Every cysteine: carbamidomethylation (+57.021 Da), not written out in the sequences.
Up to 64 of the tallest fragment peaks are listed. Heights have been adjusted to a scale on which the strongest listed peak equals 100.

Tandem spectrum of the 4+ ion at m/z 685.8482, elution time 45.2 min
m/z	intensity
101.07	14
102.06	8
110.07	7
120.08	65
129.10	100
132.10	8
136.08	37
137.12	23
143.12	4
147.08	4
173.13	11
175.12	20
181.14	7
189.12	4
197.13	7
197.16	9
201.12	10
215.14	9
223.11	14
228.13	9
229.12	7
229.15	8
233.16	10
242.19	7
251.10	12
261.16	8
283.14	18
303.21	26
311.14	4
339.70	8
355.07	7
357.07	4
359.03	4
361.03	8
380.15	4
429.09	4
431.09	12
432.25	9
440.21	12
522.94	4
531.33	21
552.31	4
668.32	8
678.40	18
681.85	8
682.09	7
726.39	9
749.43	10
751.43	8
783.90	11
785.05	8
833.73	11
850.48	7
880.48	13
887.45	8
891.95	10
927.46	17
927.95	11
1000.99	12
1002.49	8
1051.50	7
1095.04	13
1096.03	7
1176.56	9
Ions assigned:
y1 +R: 175.12
y2 +K: 303.21
y3 +E: 432.25
y4 +V: 531.33
y5 +F: 678.40
y5++: 339.70
y6 +A: 749.43
y7 +T: 850.48
y12++: 726.39
y13++ +D: 783.90
y13+++: 522.94
y15++ +TD: 891.95
y16++ +A: 927.46
y17++ +F: 1000.99
y18++ +T: 1051.50
y19++ +S: 1095.04
y20++ +Y: 1176.56
y21+++ +F: 833.73
b2 +KL: 242.19
b4 +FY: 552.31
b7 +STF: 887.45
internal VE-CO: 201.12
internal YS-CO: 223.11
internal VE: 229.12
internal LF-CO: 233.16
internal YS: 251.10
internal LF: 261.16
internal FY-CO: 283.14
internal FY: 311.14
imm(E): 102.06
imm(F): 120.08
imm(Y): 136.08
Top candidate: KLFYSTFATDDRKEGMTAFVEKR (99%)
Mods: none | Mass error: -1.9 ppm | Matched intensity: 55% | Source protein: Enoyl-CoA hydratase, mitochondrial (ECHS1, P30084) | Location: 261-283 | Protein's organism: Homo sapiens | Order not shown by the fragments: K1-L2, T9-D10, R12-M16

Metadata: Origin (species): Homo sapiens. Protease: trypsin. The method of fragmentation was HCD.